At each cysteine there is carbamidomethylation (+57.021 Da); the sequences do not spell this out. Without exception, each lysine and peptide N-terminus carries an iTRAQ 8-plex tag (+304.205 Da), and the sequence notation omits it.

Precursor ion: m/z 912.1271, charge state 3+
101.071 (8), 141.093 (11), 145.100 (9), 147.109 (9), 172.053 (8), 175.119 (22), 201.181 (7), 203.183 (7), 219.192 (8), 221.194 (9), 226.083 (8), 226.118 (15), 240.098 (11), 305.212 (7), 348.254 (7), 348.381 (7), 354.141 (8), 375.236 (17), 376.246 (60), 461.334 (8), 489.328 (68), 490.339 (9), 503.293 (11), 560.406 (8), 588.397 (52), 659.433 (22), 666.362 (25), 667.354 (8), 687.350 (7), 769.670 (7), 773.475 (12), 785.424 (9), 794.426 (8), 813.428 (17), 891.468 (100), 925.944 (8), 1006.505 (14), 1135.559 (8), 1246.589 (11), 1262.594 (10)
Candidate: ALVANQDNNEVQQDPQYQSLR
Confidence: 0.99
Mods: only the fixed ones
Calculated monoisotopic mass: 2733.3625 Da
Error: -1.1 ppm
Explained intensity: 72%
Backbone bonds with an ion: 13 of 20
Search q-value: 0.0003
Stretches of unproven order: Q6-V11, S19-L20
Interpreted peaks: 891.468 y7, 489.328 b2, 376.246 b1, 588.397 b3, 666.362 y5, 175.119 y1, 659.433 b4, 375.236 y3, 226.118 PQ internal, 1006.505 y8, 773.475 b5, 503.293 y4, 1262.594 y10, 461.334 a2, 794.426 y6, 560.406 a3, 101.071 imm Q, 348.254 a1, 305.212 tag ion

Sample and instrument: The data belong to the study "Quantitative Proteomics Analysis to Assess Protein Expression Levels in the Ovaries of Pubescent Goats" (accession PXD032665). The specimen is from Capra hircus. The sample: strain: Anhui white goat; material: ovary; itraq mix: prepubertal and pubertal ovaries. Enzyme used for proteolysis: trypsin. For these measurements the instrument was Q Exactive HF.